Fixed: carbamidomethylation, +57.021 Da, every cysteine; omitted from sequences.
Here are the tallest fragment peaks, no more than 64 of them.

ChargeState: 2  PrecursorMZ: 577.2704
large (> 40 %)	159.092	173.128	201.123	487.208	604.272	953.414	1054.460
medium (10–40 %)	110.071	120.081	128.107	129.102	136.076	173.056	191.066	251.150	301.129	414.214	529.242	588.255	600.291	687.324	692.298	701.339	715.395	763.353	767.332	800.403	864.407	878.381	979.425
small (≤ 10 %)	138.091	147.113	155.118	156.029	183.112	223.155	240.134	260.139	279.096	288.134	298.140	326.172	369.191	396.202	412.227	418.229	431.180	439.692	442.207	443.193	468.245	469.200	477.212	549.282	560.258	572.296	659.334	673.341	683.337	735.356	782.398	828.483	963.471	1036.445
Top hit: VTWYHLYDG
Match confidence: near certain, 99%
Also possible: nothing close
Mods: none | Calculated monoisotopic mass: 1152.5240 Da | Intensity explained: 68% | Backbone bonds with an ion: 7 of 8 | Neutral mass: 1152.526 Da | Residues the ladder does not order: D8-G9
Peak assignments:
* 191.07 = y2
* 604.27 = y5
* 767.33 = y6
* 953.41 = y7
* 477.21 = y7^2+
* 1054.46 = y8
* 201.12 = b2
* 687.32 = b5
* 800.40 = b6
* 963.47 = b7
* 173.06 = y2-18
* 1036.45 = y8-18
* 183.11 = b2-18
* 369.19 = b3-18
* 782.40 = b6-18
* 173.13 = a2
* 659.33 = a5
* 223.16 = int. HL-28
* 251.15 = int. HL
* 260.14 = int. TW-28
* 279.10 = int. YD
* 288.13 = int. TW
* 301.13 = int. YH
* 414.21 = int. YHL
* 487.21 = int. WYH
* 529.24 = int. HLYD
* 588.26 = int. TWYH
* 600.29 = int. WYHL
* 110.07 = immonium H
* 136.08 = immonium Y
* 159.09 = immonium W

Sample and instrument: Sample details: run type: standard; material: synthetic tryptic peptide pool. Instrument used: Orbitrap Fusion ETD. Fragmentation used: HCD. Material: synthetic peptides.